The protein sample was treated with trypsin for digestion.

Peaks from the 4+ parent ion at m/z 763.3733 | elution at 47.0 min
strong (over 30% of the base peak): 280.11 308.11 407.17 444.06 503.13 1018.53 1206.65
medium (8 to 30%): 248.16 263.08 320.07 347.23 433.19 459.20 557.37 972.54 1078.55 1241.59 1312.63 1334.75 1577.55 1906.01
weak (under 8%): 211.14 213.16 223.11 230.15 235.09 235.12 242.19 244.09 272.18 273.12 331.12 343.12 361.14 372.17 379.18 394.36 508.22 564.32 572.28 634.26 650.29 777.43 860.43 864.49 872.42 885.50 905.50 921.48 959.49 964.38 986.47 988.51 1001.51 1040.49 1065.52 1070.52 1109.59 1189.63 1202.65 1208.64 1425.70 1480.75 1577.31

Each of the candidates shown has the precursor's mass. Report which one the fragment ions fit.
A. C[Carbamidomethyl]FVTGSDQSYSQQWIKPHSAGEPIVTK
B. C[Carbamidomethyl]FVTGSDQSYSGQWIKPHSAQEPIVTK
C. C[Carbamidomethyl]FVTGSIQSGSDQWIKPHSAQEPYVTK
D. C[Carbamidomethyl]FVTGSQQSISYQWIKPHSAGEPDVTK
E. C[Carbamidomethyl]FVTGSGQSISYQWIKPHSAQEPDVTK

B, sequence C[Carbamidomethyl]FVTGSDQSYSGQWIKPHSAQEPIVTK. Matched ions (b and y): 9 for A, 13 for B, 5 for C, 6 for D and 5 for E.

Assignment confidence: very strong, 99%
Ions assigned: internal-PI = 211.14; internal-IV = 213.16; y2-H2O = 230.15; internal-PH = 235.12; internal-IK = 242.19; internal-DQ = 244.09; y2 = 248.16; internal-SGQ = 273.12; a2 = 280.11; b2 = 308.11; internal-SDQ = 331.12; y3 = 347.23; internal-TGSD = 361.14; internal-GQW = 372.17; a3 = 379.18; b3 = 407.17; internal-SGQW = 459.20; b4 = 508.22; y5 = 557.37; b6-H2O = 634.26; internal-PHSAQE = 650.29; y8 = 885.50; b9-H2O = 964.38; y9 = 972.54; y19++ = 1078.55; y10 = 1109.59; y11-NH3 = 1189.63; y11 = 1206.65; y12 = 1334.75; y17 = 1906.01